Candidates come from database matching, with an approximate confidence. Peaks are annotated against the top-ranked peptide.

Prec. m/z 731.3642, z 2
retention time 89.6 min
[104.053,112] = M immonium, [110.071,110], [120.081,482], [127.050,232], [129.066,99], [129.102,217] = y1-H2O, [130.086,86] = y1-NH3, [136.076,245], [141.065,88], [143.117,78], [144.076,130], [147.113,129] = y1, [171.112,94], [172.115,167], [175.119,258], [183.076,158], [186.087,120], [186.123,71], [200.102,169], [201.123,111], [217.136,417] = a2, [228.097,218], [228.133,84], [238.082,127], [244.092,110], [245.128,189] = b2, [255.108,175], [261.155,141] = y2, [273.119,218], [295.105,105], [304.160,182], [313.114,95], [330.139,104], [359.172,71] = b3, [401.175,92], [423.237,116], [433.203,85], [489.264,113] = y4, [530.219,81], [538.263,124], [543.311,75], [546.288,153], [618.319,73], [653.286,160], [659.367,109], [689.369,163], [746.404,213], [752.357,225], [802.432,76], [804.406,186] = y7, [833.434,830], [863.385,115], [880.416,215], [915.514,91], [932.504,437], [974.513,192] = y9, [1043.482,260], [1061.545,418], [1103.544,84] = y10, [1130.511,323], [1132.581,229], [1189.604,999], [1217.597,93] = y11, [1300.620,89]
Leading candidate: MLNEGIDSLDINK
Confidence in the match: 0.99
Mods: none
Elemental formula: C61H104N16O23S
Theoretical neutral mass: 1460.7181 Da
Matched intensity: 17%
Backbone bonds with an ion: 7 of 12
Measured neutral mass: 1460.714 Da
Order not shown by the fragments: M1-L2, G5-I6, D7-L9, D10-I11

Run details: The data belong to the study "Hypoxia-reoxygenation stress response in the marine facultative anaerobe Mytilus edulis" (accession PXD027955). Organism(s): Mytilus edulis. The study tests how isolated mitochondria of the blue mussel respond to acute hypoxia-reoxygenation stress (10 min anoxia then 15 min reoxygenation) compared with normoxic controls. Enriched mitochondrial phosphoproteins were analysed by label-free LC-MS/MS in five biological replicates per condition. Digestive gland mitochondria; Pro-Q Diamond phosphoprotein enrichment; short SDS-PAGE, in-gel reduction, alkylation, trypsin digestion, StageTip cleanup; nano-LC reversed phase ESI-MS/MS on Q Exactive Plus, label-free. The sample: material: digestive gland mitochondria; extract: phosphoprotein enrichment; treatment: hypoxia-reoxygenation (10 min anoxia, 15 min reoxygenation). The protease here was trypsin.